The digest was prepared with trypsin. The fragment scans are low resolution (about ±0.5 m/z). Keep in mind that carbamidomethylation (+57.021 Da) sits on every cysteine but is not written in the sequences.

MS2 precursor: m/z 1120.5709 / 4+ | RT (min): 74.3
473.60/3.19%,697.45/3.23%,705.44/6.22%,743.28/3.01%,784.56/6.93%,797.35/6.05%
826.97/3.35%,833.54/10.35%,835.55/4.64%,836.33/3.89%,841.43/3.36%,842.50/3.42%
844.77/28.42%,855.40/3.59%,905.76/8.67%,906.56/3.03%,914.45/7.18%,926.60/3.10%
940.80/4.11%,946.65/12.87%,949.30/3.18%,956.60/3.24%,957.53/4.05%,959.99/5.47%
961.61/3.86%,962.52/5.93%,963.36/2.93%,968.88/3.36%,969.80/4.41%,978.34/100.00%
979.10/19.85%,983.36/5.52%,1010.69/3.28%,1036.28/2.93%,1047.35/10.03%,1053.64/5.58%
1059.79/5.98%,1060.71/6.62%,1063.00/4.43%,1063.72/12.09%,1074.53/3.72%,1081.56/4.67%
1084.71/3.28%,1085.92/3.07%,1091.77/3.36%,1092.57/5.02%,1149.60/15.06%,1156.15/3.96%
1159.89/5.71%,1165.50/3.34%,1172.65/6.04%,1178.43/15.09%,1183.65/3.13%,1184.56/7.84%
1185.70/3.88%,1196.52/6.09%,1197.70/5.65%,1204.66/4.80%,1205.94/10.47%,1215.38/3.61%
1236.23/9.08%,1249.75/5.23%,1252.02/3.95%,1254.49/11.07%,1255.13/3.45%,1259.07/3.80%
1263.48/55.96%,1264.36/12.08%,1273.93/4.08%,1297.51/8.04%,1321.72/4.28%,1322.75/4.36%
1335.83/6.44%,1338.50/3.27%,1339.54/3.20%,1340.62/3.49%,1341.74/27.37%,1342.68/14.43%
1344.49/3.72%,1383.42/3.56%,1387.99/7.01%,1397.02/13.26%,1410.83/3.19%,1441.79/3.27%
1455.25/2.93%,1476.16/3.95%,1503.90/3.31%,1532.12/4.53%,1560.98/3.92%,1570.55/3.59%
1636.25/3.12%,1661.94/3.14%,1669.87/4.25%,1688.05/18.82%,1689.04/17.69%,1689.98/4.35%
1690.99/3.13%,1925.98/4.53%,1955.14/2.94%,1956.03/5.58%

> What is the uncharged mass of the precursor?
Applying (m/z − 1.00728) × 4 yields 4478.254 Da.

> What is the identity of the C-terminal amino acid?
Lysine, written K.

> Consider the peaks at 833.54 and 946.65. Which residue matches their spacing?
The gap comes to 113.11. The residue that fits is leucine or isoleucine (L/I), residue mass 113.08.

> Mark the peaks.
ion	m/z
y6	705.44
y7	833.54
y15++	844.77
b15++	905.76
y8	946.65
b8	962.52
b8 13C	963.36
y18++	978.34
y29+++	1047.35
y9	1059.79
b9-NH3	1074.53
y22++	1178.43
b10	1204.66
b21++	1205.94
b22++	1263.48
y11	1273.93
y35+++	1297.51
b11	1341.74
b11 13C	1342.68
b25++	1397.02
y13	1503.90
y15	1688.05
y15 13C	1689.04
y18	1955.14

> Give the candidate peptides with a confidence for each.
FLELSKEDELHPELESLDGDLDPGLPSTEDVILKTEQVTK
Certainty: near certain, 99%